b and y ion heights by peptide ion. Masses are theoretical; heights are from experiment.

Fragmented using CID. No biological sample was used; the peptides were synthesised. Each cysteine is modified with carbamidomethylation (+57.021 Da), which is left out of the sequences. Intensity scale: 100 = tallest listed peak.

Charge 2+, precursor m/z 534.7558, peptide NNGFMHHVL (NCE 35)
229.093[15] = b2
231.170[6] = y2
253.148[5] = y4^2
286.115[10] = b3
368.229[13] = y3
392.202[2] = y6^2
419.674[28] = b7^2
420.713[11] = y7^2
433.183[10] = b4
469.208[100] = b8^2
477.734[24] = y8^2
505.288[24] = y4
564.224[2] = b5
636.329[22] = y5
701.282[6] = b6
783.397[13] = y6
838.341[30] = b7
840.419[38] = y7
937.410[3] = b8

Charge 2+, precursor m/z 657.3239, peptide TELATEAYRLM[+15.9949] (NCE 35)
231.098[10] = b2
279.137[17] = y2
344.182[12] = b3
415.219[10] = b4
435.238[41] = y3
450.218[1] = y7^2
485.737[3] = y8^2
516.266[8] = b5
518.259[5] = b9^2
542.279[19] = y9^2
574.801[3] = b10^2
598.302[100] = y4
645.309[10] = b6
669.339[37] = y5
716.346[12] = b7
798.381[27] = y6
879.409[15] = b8
899.429[40] = y7
970.466[21] = y8
1035.510[38] = b9
1083.550[17] = y9
1148.595[23] = b10

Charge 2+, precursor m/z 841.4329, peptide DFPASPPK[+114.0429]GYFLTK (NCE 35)
360.155[2] = b3
361.245[1] = y3
431.193[2] = b4
508.313[2] = y4
518.225[8] = b5
534.298[3] = y8^2
582.824[42] = y9^2
615.277[1] = b6
626.340[10] = y10^2
661.859[1] = y11^2
710.385[100] = y12^2
712.330[2] = b7
728.398[4] = y6
783.919[27] = y13^2
954.468[1] = b8
1067.588[4] = y8
1164.641[48] = y9
1251.673[8] = y10
1322.710[2] = y11
1419.763[2] = y12
1434.705[1] = b12

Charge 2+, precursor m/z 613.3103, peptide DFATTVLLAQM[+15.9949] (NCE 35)
263.103[5] = b2
294.112[16] = y2
334.140[5] = b3
365.149[56] = y3
435.187[8] = b4
478.233[85] = y4
536.235[6] = b5
591.317[100] = y5
635.304[47] = b6
690.385[14] = y6
748.388[62] = b7
791.433[15] = y7
861.472[67] = b8
892.481[9] = y8
932.509[31] = b9
963.518[5] = y9
1060.567[13] = b10

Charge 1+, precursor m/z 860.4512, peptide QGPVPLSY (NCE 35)
269.113[3] = y2
382.197[8] = y3
479.250[100] = y4
592.345[13] = b6
675.371[14] = y6
679.377[11] = b7
732.393[2] = y7

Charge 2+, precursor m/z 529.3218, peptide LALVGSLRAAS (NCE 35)
185.128[9] = b2
248.124[2] = y3
298.213[21] = b3
397.281[26] = b4
404.225[9] = y4
405.763[2] = b8^2
437.261[19] = y9^2
441.282[13] = b9^2
454.302[8] = b5
472.780[2] = y10^2
476.801[100] = b10^2
517.309[6] = y5
541.334[2] = b6
604.341[14] = y6
654.419[4] = b7
661.363[76] = y7
760.431[24] = y8
810.520[10] = b8
873.515[11] = y9
881.557[8] = b9
952.594[5] = b10

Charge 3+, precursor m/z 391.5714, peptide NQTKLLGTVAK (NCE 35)
147.113[2] = y1
209.637[2] = y4^2
218.150[3] = y2
238.147[5] = y5^2
243.109[1] = b2
293.171[13] = b5^2
294.689[19] = y6^2
317.218[8] = y3
349.713[31] = b6^2
351.231[1] = y7^2
378.224[5] = b7^2
418.266[9] = y4
428.748[1] = b8^2
465.803[5] = y9^2
472.251[14] = b4
475.287[100] = y5
478.282[2] = b9^2
513.801[2] = b10^2
529.832[16] = y10^2
585.336[3] = b5
588.372[19] = y6
698.420[1] = b6

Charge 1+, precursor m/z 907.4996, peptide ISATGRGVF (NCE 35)
265.155[1] = y2
322.176[1] = y3
373.208[4] = b4
430.230[3] = b5
478.277[7] = y4
535.299[13] = y5
586.331[100] = b6
636.346[12] = y6
643.352[28] = b7
707.383[35] = y7
742.421[71] = b8
794.416[7] = y8

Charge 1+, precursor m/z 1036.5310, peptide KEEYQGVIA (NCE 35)
387.187[1] = b3
487.287[2] = y5
550.251[6] = b4
650.351[1] = y6
678.309[10] = b5
735.331[5] = b6
834.399[75] = b7
947.483[100] = b8